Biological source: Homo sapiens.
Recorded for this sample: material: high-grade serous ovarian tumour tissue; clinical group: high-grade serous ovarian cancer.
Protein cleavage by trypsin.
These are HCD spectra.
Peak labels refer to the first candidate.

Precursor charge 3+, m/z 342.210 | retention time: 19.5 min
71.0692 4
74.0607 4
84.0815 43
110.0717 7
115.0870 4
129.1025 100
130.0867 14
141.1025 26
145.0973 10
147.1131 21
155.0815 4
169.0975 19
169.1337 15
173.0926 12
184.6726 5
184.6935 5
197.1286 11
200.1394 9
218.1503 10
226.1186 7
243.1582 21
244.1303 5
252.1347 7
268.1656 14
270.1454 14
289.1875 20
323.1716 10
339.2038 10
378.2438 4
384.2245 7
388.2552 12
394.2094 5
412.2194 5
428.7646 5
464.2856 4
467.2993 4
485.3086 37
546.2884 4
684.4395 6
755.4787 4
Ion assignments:
- 74.0607: y1++
- 84.0815: imm. K-NH3
- 129.1025: y1-H2O+
- 130.0867: y1-NH3+
- 141.1025: a2+
- 145.0973: y3++
- 147.1131: y1+
- 155.0815: int AT-H2O
- 169.0975: b2+
- 169.1337: int PV-CO
- 173.0926: int AT
- 197.1286: int PV
- 200.1394: y2-H2O+
- 218.1503: y2+
- 226.1186: int ATA-H2O
- 243.1582: y5++
- 244.1303: int ATA
- 252.1347: b3-H2O+
- 268.1656: int PVA
- 270.1454: b3+
- 289.1875: y3+
- 323.1716: b4-H2O+
- 339.2038: int PVAA
- 378.2438: y8++
- 384.2245: a5+
- 388.2552: y4+
- 394.2094: b5-H2O+
- 412.2194: b5+
- 428.7646: y9++
- 464.2856: y10++
- 485.3086: y5+
- 684.4395: y7+
- 755.4787: y8+
Proposed peptides:
- PATAAKPVAAK: firm
Modifications: none; Matched intensity: 94%; From protein: Collagen alpha-3(VI) chain (COL6A3, P12111); Residues: 2938-2948; Species: Homo sapiens; Precursor neutral mass: 1023.608 Da